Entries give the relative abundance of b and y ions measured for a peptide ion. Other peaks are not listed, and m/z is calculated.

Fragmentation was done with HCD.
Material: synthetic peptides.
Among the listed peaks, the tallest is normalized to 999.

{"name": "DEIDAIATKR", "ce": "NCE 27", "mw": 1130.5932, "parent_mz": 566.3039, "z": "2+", "mz_values": [774.447,245.077,444.269,475.299,659.420,887.531,588.383,544.225,473.188,358.161,404.262,387.727,175.119,330.214,657.309,303.214,829.394,294.695,728.346], "intensity_values": [999,709,529,420,370,340,330,180,130,120,120,110,70,40,40,30,30,20,10], "assignment": ["y7","b2","y8++","y4","y6","y8","y5","b5","b4","b3","y3","y7++","y1","y6++","b6","y2","b8","y5++","b7"]}

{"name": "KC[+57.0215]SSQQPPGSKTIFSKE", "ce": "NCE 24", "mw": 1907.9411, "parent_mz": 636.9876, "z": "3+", "mz_values": [595.824,719.314,890.930,148.060,360.161,881.451], "intensity_values": [999,799,400,200,200,200], "assignment": ["y11++","b6","y16++","y1","b6++","b16++"]}

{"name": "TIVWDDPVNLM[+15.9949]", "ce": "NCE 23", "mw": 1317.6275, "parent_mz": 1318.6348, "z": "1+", "mz_values": [589.301,1153.589,1005.435,926.462,704.328,1104.503,1040.505,819.355], "intensity_values": [999,659,400,380,210,210,150,120], "assignment": ["y5","b10","y8","b8","y6","y9","b9","y7"]}

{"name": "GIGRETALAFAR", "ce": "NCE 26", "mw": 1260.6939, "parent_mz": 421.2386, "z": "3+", "mz_values": [546.301,464.262,393.224,685.363,577.346,246.156,175.119,289.176,798.447,171.113,232.634,343.185,197.116,614.326,648.383,384.235,399.727,513.278,869.484,307.666], "intensity_values": [999,939,629,390,220,180,90,80,80,70,70,60,40,40,30,20,20,20,20,10], "assignment": ["y10++","y4","y3","b7","y5","y2","y1","y5++","b8","b2","y4++","b7++","y3++","b6","y6","b4","b8++","b5","b9","b6++"]}

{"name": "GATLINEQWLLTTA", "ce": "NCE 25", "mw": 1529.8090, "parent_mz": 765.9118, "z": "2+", "mz_values": [191.103,343.198,292.150,1126.589,456.282,230.114,1013.505,1239.673,699.367,827.426,1075.542], "intensity_values": [999,599,460,450,420,390,280,270,150,120,110], "assignment": ["y2","b4","y3","b10","b5","b3","b9","b11","b7","b8","y9"]}

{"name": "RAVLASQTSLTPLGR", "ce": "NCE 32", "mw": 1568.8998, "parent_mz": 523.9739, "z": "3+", "mz_values": [442.277,543.325,511.335,743.441,726.426,656.409,844.489,440.298,598.367,221.642,914.505,827.473,414.240,256.171,272.166,327.214,299.687,175.119,345.224,232.140,564.822,1027.589,363.716,457.756,707.407], "intensity_values": [999,789,599,519,470,450,390,320,300,150,150,120,100,90,90,90,80,70,70,40,40,40,20,10,10], "assignment": ["y4","y5","b5","y7","b7","y6","y8","b4","b6","y4++","b9","b8","b8++","b5++","y5++","b3","b6++","y1","y3","y2","b11++","b10","b7++","b9++","y14++"]}

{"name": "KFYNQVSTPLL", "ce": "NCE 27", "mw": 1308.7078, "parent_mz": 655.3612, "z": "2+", "mz_values": [342.239,968.484,780.404,1178.620,443.286,132.102,390.706,681.336,867.436,245.186,533.272,439.234,341.171,484.745,530.318,589.814,276.171,629.387], "intensity_values": [999,749,210,140,100,90,90,90,90,70,50,40,30,20,20,20,10,10], "assignment": ["y3","b8","b6","b10","y4","y1","b6++","b5","b7","y2","b9++","b3","b5++","b8++","y5","b10++","b2","y6"]}

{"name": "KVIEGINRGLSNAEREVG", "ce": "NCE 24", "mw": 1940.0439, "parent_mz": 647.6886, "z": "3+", "mz_values": [857.448,906.982,736.384,800.906,228.171,341.255,470.297,651.331], "intensity_values": [999,518,333,333,111,74,37,37], "assignment": ["y16++","y17++","y14++","y15++","b2","b3","b4","y12++"]}

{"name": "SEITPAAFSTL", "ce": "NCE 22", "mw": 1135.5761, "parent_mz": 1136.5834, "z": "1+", "mz_values": [706.377,817.409,670.341,904.441,807.425,1005.489,599.304,431.214,920.509,538.287,330.166,528.266], "intensity_values": [999,539,380,290,260,220,110,70,70,30,10,10], "assignment": ["y7","b8","b7","b9","y8","b10","b6","b4","y9","y5","b3","b5"]}

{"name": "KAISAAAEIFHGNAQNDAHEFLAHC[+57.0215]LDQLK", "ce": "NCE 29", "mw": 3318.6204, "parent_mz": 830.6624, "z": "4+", "mz_values": [1091.011,822.385,1003.142,1040.837,1064.516,692.668,791.396,913.456,984.493,1002.562,1159.540,147.113,200.139,313.223,570.314,741.691,742.409,773.363,776.397,779.385,1244.646,388.255,649.654,755.877,812.416,855.493,869.929,905.448,905.931,950.452,974.131,1062.500,1097.577,1233.074,1373.688,260.197,503.282,542.330,598.825,687.348,691.365,803.065,1058.512], "intensity_values": [999,624,624,624,624,500,500,500,500,500,500,375,375,375,375,375,375,375,375,375,375,250,250,250,250,250,250,250,250,250,250,250,250,250,250,125,125,125,125,125,125,125,125], "assignment": ["y19++","y21+++","y27+++","y28+++","y29+++","b20+++","y13++","y7","y8","b10","y20++","y1","b2","b3","b11++","b21+++","b8","y20+++","y6","b22+++","y10","y3","b19+++","y12++","b16++","b9","b17++","b18++","y15++","y25+++","y26+++","y18++","y9","y21++","y11","y2","y4","b6","b12++","y11++","b14++","b23+++","b29+++"]}

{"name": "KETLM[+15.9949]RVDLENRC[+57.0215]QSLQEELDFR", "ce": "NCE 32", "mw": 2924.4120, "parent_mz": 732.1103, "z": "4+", "mz_values": [322.187,933.113,890.099,808.384,175.119,550.298,679.341,936.442,437.214,847.899,968.963,258.145,495.258,706.686,995.496,626.305,749.700,792.714,664.000,856.416,938.954,1059.525,1076.010,1188.568], "intensity_values": [999,130,110,100,70,60,60,60,50,50,50,40,40,30,30,20,20,20,10,10,10,10,10,10], "assignment": ["y2","y22+++","y21+++","y6","y1","y4","y5","y7","y3","y13++","y15++","b2","b8++","b17+++","b16++","b15+++","b18+++","b19+++","b16+++","y20+++","b15++","b17++","y17++","b19++"]}